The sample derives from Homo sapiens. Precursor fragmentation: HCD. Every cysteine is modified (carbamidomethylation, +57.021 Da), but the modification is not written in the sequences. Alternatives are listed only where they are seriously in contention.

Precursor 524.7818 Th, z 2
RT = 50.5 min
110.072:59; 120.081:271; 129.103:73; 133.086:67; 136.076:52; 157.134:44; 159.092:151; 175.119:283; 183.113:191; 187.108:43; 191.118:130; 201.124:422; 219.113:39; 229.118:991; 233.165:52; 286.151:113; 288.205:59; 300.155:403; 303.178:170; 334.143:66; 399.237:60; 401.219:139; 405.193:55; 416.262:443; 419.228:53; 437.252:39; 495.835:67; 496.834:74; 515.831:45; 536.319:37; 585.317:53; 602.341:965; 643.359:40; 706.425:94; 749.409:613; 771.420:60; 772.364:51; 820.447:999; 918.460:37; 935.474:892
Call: IDAFWLQR
Conf.: 0.99
Alternatives: none in contention
Chemical formula: C50H73N13O12 | Calculated monoisotopic mass: 1047.5502 Da | Precursor mass error: -1.1 ppm | Share of listed intensity explained: 83%
Assignments:
mz,ion
820.45,y(6)
229.12,b(2)
602.34,y(4)
935.47,y(7)
749.41,y(5)
416.26,y(3)
201.12,a(2)
300.16,b(3)
175.12,y(1)
120.08,immonium F
303.18,y(2)
159.09,immonium W
191.12,internal-AF-CO
286.15,y(2)-NH3
399.24,y(3)-NH3
405.19,internal-AFW
585.32,y(4)-NH3
219.11,internal-AF